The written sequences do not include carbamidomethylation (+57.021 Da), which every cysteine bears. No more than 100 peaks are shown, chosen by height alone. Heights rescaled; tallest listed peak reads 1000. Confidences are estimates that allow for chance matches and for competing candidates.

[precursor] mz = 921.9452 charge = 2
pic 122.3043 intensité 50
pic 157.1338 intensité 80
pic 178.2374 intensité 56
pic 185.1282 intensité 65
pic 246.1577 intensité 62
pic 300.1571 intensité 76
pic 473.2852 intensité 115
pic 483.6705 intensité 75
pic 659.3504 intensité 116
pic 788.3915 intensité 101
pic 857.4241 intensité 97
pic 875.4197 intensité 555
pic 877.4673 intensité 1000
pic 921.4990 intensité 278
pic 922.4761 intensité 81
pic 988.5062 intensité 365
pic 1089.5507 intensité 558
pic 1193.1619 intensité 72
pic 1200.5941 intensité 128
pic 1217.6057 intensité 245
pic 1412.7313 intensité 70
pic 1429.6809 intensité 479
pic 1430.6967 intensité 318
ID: ALDNPDQTLSEADQVAR (very high, 99%)
Modified residues: none
Molecular formula: C75H123N23O31
Calculated mass: 1841.8755 Da
Residues whose order the peaks leave open: A1-L2, P5-D6, A12-D13, Q14-V15, A16-R17
Fragment ions:
157.1338  a2
185.1282  b2
246.1577  y2
300.1571  b3
473.2852  y4
659.3504  y6
788.3915  y7
857.4241  y8-H2O
875.4197  y8
988.5062  y9
1089.5507  y10
1200.5941  y11-NH3
1217.6057  y11
1429.6809  y13
1430.6967  y13 isotope

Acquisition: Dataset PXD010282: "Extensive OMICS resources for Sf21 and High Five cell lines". Species in the dataset: Spodoptera frugiperda and Trichoplusia ni. Digestion enzyme: trypsin. Note that fragments of known charge are reported as if singly charged.